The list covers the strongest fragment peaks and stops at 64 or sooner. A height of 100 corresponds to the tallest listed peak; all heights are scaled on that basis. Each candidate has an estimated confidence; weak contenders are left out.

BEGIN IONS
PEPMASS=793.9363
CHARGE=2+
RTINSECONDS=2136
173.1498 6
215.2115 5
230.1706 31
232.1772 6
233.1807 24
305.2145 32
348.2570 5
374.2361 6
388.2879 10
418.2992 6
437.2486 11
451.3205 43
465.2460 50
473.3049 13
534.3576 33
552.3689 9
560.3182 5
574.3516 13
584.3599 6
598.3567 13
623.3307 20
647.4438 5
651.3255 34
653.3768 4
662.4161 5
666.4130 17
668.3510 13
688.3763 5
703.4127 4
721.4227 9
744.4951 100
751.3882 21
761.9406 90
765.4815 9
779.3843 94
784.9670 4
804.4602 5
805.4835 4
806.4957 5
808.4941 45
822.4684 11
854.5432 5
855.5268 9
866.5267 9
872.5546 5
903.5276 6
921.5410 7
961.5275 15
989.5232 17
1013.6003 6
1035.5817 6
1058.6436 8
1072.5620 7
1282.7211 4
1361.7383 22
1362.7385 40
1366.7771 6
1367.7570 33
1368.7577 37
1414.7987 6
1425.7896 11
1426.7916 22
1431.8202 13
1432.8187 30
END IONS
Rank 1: (tmtpro)-C(cam)WQPIM(ox)K(tmtpro) 98%
Modifications: a TMTpro tag on the N-terminus, carbamidomethylation on C1, oxidation on M6 and a TMTpro tag on K7 | Calculated monoisotopic mass: 1585.8606 Da | Precursor mass error: -1.6 ppm | Share of listed intensity explained: 55% | Cleavages seen: 5 of 6 | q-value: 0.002 | From protein: Septin-9 (SEPTIN9, Q9UHD8) | Organism: Homo sapiens
Peak identities:
* 305.2145 = whole tag
* 437.2486 = a1
* 451.3205 = y1
* 465.2460 = b1
* 534.3576 = y2-CH4SO
* 598.3567 = y2
* 623.3307 = a2
* 647.4438 = y3-CH4SO
* 651.3255 = b2
* 744.4951 = y4-CH4SO
* 751.3882 = a3
* 761.9406 = precursor-CH4SO^2
* 779.3843 = b3
* 808.4941 = y4
* 872.5546 = y5-CH4SO
* 961.5275 = a5
* 989.5232 = b5
* 1072.5620 = b6-CH4SO

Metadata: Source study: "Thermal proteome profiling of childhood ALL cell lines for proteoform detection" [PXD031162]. Material from Homo sapiens was analysed. Digested with trypsin. The instrument in this experiment was Q Exactive HF; ions were fragmented by HCD.